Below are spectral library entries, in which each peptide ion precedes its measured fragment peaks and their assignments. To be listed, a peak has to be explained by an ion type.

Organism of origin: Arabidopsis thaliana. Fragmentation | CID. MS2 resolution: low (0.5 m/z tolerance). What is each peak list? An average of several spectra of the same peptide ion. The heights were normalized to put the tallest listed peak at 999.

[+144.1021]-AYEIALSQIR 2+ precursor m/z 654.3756
456.4 74 y8-18(2+)
508.3 999 b3
621.4 716 b4
692.4 595 b5
805.5 273 b6
929.6 460 y8
930.5 197 y8 isotope
1002.6 55 b8-18
1092.6 640 y9
1093.6 371 y9 isotope
Certainty: 99%

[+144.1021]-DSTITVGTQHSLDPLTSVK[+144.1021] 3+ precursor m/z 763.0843
561.3 78 b4
578.5 101 y4
621.0 113 y10(2+)
627.5 107 b11-18(2+)
636.5 170 b11(2+)
662.4 46 b5
684.1 113 b12-18(2+)
741.6 262 b13-18(2+)
743.4 110 b6-18
750.6 999 b13(2+)
788.5 584 y6
789.5 197 y6 isotope
864.2 100 y15(2+)
903.5 137 y7
1014.7 66 y18(2+)
1016.6 86 y8
1029.5 28 b9-18
1047.5 52 b9
1103.6 111 y9
1104.7 56 y9 isotope
1240.7 31 y10
Certainty: 99%

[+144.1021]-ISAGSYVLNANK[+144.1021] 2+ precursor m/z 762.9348
802.5 799 y6
822.5 999 b7
823.5 310 b7 isotope
935.6 576 b8
936.5 227 b8 isotope
965.5 565 y7
1109.6 761 y9
1110.6 330 y9 isotope
1120.6 237 b10
1121.6 140 b10 isotope
1267.7 962 y11
1268.6 545 y11 isotope
Certainty: 99%